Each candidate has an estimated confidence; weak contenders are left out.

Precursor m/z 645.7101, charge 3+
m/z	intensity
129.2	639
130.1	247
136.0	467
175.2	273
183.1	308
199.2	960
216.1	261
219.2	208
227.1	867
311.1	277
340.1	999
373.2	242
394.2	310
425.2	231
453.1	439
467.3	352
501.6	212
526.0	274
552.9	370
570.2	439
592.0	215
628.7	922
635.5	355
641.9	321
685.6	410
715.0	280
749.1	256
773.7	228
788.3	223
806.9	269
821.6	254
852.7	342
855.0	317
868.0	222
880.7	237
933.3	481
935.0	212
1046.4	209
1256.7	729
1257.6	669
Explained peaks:
175.2 → y3++
199.2 → a2+
227.1 → b2+
425.2 → a4+
453.1 → b4+
467.3 → y8++
501.6 → b9++
570.2 → y15+++
628.7 → y11++
685.6 → y12++
806.9 → y14++
855.0 → y15++
933.3 → y8+
1046.4 → y9+
1256.7 → y11+
1257.6 → y11+ isotope
Top hit: ILPEIIPILEEGLRSDK
Reliability: confident, 99%
Formula: C88H151N21O27
Theoretical neutral mass: 1934.1088 Da
Observed mass: 1934.108 Da
Stretches of unproven order: P7-I8, E10-R14, S15-K17

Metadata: The analysed material came from Xenopus laevis. Recorded for this sample: material: egg extract; extract: biotinylated H3.3 N-terminal tail peptide pull-down, streptavidin beads. Proteolysis was carried out with trypsin. Instrument = Orbitrap Fusion; fragmentation = HCD. The fragment scans are low resolution (about ±0.5 m/z).